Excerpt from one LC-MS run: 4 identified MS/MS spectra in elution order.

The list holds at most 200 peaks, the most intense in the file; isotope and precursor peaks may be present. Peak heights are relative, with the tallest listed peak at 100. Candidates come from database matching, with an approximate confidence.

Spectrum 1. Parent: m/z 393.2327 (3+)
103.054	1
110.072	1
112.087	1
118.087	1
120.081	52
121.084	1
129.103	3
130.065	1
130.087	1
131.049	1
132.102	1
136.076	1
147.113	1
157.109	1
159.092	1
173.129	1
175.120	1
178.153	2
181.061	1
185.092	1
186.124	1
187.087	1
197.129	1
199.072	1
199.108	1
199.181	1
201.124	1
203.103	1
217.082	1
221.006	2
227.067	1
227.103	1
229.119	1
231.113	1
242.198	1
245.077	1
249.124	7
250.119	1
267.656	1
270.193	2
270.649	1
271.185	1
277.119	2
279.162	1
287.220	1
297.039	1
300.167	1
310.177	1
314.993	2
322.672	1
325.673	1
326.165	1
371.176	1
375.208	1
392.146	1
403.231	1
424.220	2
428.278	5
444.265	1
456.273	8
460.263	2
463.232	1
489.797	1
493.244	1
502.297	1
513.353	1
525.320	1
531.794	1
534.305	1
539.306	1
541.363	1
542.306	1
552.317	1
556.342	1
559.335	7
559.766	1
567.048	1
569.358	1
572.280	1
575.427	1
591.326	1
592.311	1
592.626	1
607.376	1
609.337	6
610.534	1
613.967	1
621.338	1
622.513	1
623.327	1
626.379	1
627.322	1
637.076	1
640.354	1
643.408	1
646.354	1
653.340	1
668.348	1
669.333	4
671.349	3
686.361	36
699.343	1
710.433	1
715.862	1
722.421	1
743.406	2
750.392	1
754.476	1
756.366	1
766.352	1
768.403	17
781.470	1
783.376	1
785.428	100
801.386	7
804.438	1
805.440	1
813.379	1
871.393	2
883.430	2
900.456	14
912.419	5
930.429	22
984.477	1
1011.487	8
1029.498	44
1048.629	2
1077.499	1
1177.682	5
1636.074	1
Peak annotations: 112.087: imm. R-NH3 | 129.103: y1-H2O | 130.087: y1-NH3 | 136.076: imm. Y | 147.113: y1 | 159.092: imm. W | 242.198: a2 | 270.193: b2 | 310.177: y2 | 424.220: y3 | 428.278: a3 | 456.273: b3 | 534.305: y4-H2O | 541.363: a4 | 552.317: y4 | 569.358: b4 | 592.311: y5-NH3 | 609.337: y5 | 626.379: b5 | 722.421: y6 | 754.476: b6 | 1177.682: precursor
Ranking:
* RLWLGKNYK (90%)
Mods: none; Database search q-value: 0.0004; Species: Homo sapiens

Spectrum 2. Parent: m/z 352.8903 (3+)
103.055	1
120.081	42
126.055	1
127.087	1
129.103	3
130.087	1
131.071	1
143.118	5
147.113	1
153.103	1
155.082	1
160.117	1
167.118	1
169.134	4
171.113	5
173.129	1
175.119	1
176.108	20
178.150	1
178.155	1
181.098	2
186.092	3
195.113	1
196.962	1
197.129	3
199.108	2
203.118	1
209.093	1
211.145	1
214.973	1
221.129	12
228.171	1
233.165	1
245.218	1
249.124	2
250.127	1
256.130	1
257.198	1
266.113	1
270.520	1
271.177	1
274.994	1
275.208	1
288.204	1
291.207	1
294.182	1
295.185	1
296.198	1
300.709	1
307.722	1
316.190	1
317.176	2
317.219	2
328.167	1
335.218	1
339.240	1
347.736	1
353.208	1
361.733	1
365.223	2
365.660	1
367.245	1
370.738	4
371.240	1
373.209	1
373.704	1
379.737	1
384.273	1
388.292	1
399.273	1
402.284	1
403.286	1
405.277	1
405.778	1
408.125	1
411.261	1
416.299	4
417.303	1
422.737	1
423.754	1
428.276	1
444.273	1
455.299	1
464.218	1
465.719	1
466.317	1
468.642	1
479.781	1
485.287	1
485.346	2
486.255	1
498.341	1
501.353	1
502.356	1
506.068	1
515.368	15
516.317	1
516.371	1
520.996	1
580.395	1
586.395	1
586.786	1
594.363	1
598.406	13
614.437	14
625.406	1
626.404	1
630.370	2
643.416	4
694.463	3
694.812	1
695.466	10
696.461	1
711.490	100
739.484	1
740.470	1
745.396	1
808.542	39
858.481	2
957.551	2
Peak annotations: 120.081: imm. F | 167.118: int(PP-CO) | 169.134: int(PV-CO) | 171.113: int(TP-CO) | 181.098: int(TP-H2O) | 195.113: int(PP) | 197.129: int(PV) | 199.108: int(TP) | 221.129: a2 | 228.171: int(VK) | 249.124: b2 | 250.127: b2 isotope | 271.177: y2-NH3 | 288.204: y2 | 294.182: int(PPV) | 295.185: int(PPV) isotope | 296.198: int(PVV) | 307.722: y5++ | 328.167: b3-H2O | 347.736: y6-NH3++ | 384.273: int(VKR) | 399.273: y3-NH3 | 416.299: y3 | 417.303: y3 isotope | 455.299: y8++ | 498.341: y4-NH3 | 515.368: y4 | 516.371: y4 isotope | 580.395: int(PVVKR) | 614.437: y5 | 694.463: y6-NH3 | 711.490: y6 | 808.542: y7
Ranking:
* FTPPVVKRL (99%)
Mods: none; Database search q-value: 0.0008; Species: Homo sapiens

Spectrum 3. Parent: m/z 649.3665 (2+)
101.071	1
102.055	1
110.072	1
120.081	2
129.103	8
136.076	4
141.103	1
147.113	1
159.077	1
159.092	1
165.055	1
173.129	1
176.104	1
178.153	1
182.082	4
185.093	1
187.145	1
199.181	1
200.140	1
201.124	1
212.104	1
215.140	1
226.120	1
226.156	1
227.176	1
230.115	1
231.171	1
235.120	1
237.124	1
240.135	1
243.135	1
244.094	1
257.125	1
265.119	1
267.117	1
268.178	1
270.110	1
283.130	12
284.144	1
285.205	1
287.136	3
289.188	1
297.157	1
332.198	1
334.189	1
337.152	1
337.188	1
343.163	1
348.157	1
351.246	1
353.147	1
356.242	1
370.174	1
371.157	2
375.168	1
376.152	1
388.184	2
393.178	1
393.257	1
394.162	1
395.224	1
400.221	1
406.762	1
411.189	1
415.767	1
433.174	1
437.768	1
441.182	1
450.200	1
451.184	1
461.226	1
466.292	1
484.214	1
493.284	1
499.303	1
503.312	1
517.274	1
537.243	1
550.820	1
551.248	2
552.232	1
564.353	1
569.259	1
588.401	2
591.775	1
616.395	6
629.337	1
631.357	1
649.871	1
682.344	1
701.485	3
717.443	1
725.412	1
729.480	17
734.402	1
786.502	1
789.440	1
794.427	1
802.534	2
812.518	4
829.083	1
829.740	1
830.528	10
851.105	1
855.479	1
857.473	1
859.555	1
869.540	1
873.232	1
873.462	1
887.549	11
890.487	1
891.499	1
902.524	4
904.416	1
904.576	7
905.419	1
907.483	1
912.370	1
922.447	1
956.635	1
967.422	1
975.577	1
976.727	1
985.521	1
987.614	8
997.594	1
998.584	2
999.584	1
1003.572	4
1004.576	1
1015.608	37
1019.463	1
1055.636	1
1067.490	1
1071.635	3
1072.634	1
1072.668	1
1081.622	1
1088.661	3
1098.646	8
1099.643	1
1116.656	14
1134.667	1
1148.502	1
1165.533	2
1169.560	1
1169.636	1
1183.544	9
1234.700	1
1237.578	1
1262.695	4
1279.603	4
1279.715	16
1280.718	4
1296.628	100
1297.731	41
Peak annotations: 101.071: imm. Q | 120.081: imm. F | 136.076: imm. Y | 182.082: y1 | 265.119: y2-H2O | 268.178: b2-NH3 | 283.130: y2 | 285.205: b2 | 287.136: int(TGQ) | 332.198: int(AFI) | 356.242: b3 | 388.184: int(TGQT) | 393.178: y3-H2O | 394.162: y3-NH3 | 400.221: int(ITGQ) | 406.762: b7-H2O++ | 411.189: y3 | 415.767: b7++ | 450.200: y4-H2O | 451.184: y4-NH3 | 499.303: b9-H2O++ | 503.312: b4 | 551.248: y5-H2O | 552.232: y5-NH3 | 569.259: y5 | 588.401: a5 | 616.395: b5 | 682.344: y6 | 701.485: a6 | 729.480: b6 | 802.534: a7 | 812.518: b7-H2O | 830.528: b7 | 859.555: a8 | 869.540: b8-H2O | 887.549: b8 | 987.614: a9 | 997.594: b9-H2O | 998.584: b9-NH3 | 999.584: b9-NH3 isotope | 1015.608: b9 | 1088.661: a10 | 1098.646: b10-H2O | 1099.643: b10-H2O isotope | 1116.656: b10 | 1169.636: y10 | 1297.731: precursor
Ranking:
* KRAFIITGQTY (99%)
Mods: none; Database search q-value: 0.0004; Species: Homo sapiens

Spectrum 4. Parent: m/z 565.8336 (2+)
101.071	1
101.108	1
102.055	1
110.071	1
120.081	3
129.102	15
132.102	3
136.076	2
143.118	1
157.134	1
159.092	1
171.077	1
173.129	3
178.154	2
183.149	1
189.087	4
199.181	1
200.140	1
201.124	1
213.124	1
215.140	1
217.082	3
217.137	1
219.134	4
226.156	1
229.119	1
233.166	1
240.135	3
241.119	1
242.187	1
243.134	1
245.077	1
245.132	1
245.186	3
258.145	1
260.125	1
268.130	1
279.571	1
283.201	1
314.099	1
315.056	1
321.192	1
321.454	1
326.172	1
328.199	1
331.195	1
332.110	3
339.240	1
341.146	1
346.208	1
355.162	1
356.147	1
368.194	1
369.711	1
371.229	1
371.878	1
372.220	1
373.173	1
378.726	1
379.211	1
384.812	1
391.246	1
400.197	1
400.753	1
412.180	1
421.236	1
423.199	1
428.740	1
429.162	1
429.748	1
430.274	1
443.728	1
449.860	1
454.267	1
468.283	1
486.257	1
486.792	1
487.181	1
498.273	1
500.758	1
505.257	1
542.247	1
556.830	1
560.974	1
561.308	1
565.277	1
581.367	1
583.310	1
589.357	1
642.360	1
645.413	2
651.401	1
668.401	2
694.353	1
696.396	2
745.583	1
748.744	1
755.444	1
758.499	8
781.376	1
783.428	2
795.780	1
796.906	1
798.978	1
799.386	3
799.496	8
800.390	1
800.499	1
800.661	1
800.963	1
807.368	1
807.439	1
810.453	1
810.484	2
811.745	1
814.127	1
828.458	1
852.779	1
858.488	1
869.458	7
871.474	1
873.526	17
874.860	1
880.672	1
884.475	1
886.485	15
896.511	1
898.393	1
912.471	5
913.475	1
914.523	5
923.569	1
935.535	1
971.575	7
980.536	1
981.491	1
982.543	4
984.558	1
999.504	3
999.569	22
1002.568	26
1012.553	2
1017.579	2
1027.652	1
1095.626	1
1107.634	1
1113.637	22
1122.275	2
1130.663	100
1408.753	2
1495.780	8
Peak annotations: 101.108: a1 | 102.055: imm. E | 132.102: y1 | 240.135: b2-H2O | 241.119: b2-NH3 | 245.186: y2 | 258.145: b2 | 355.162: b3-H2O | 356.147: b3-NH3 | 369.711: b6-NH3++ | 373.173: b3 | 486.257: b4 | 556.830: precursor-H2O++ | 642.360: b5 | 645.413: y5 | 755.444: b6 | 758.499: y6 | 858.488: a7 | 869.458: b7-NH3 | 873.526: y7 | 886.485: b7 | 971.575: a8 | 982.543: b8-NH3 | 984.558: y8-H2O | 999.569: b8 | 1002.568: y8 | 1130.663: precursor
Ranking:
* KEDLRLMLI (99%)
Mods: none; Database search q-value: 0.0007; Species: Homo sapiens
Probable co-eluting peptide: SEDPIKEISL [z=2] - 217.082: b2 | 219.134: y2 | 332.110: b3 | 429.162: b4 | 542.247: b5 | 589.357: y5 | 799.386: b7 | 799.496: y7 | 912.471: b8 | 914.523: y8 | 999.504: b9

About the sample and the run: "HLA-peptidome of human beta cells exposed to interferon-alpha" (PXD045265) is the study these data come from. Origin (species): Homo sapiens. Sample details: strain: ECN90 beta-cell line; material: pancreatic beta cells; treatment: interferon-alpha; fraction: even HPLC fractions pool. Sample preparation did not include digestion with a protease. Acquisition instrument: Q Exactive HF.